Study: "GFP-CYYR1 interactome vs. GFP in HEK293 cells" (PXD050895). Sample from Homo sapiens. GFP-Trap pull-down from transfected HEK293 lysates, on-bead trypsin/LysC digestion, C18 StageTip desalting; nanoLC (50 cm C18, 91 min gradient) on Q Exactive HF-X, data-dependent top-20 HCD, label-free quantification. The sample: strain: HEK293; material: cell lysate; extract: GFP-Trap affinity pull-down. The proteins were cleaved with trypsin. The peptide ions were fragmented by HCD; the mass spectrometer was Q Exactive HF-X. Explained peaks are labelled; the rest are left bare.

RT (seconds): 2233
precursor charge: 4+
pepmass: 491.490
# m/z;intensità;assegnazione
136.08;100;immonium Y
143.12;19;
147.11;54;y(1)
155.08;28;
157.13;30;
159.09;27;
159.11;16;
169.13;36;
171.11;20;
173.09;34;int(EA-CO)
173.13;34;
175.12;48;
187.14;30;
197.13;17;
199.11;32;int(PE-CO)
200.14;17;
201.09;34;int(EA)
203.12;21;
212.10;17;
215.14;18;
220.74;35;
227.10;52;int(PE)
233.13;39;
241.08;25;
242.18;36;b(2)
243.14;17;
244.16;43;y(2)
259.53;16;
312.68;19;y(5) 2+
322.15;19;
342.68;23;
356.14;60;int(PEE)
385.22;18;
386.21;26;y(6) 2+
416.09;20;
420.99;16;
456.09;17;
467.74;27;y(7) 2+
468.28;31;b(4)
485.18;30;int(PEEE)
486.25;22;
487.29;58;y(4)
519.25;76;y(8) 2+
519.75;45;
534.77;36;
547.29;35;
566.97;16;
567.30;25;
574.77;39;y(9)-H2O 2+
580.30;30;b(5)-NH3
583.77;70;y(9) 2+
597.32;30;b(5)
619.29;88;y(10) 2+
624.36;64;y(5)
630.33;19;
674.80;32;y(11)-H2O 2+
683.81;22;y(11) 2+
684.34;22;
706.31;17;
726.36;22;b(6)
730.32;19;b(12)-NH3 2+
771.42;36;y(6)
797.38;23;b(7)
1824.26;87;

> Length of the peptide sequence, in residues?
The peptide has 16 residues.

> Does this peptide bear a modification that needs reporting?
None.

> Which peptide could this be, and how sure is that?
KLPEEEAECYFHSRPK
Certainty: confident, 99%
Not ruled out: none in contention

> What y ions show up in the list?
y1, y2, y4, y5, y6, y7, y8, y9, y10 and y11.

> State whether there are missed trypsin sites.
1, after K1.

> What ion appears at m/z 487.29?
Identity of m/z 487.29: y(4) - the last 4 residues (SRPK), charge 1+.

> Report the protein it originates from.
Pyridoxine-5'-phosphate oxidase (PNPO, Q9NVS9), residues 148 to 163.